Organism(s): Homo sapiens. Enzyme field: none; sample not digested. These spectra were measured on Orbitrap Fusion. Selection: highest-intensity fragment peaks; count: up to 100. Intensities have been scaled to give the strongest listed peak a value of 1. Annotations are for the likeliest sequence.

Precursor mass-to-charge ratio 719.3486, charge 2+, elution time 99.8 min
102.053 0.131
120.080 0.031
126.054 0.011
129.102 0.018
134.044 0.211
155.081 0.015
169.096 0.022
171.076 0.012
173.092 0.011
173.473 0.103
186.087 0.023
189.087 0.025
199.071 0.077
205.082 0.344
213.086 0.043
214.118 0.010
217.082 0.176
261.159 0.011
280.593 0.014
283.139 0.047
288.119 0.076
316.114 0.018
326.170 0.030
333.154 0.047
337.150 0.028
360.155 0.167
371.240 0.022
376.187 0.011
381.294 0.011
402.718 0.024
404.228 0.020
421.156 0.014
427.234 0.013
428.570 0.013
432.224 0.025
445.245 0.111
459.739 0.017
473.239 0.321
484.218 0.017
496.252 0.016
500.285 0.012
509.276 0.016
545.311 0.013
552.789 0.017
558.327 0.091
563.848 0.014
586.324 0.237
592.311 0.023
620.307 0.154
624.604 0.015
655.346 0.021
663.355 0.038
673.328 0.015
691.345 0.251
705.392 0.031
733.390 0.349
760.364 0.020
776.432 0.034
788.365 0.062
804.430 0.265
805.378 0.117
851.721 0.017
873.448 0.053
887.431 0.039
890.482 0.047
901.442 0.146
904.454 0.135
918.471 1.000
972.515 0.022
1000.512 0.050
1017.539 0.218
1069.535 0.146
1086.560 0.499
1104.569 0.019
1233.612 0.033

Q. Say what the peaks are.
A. {"y1": 134.044, "y2": 205.082, "y4": 421.156, "b3": 326.170, "b4": 473.239, "b5": 586.324, "b6": 733.390, "b7": 804.430, "b8": 918.471, "b9": 1017.539, "b10": 1104.569, "b11": 1233.612, "y3-H2O": 316.114, "b8-NH3": 901.442, "b9-NH3": 1000.512, "b10-H2O": 1086.560, "a4": 445.245, "a5": 558.327, "a6": 705.392, "a7": 776.432, "internal AN": 186.087, "internal SE-CO": 189.087, "internal SE-H2O": 199.071, "internal PD": 213.086, "internal NV": 214.118, "internal SE": 217.082, "internal FI": 261.159, "internal SEA": 288.119, "internal FAN": 333.154, "internal PDF": 360.155, "internal DFI": 376.187, "internal FANV": 432.224, "internal PDFIF": 620.307, "internal PDFIFA": 691.345, "immonium F": 120.080}

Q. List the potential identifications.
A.
1) IPDFIFANVSEAD (very likely)

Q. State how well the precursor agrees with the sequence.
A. The deviation from the calculated m/z of 719.3485 is +0.2 ppm.

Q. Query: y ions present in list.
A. y1, y2 and y4.

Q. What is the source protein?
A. C-X-C chemokine receptor type 4 (CXCR4, P61073), residues 169 to 181.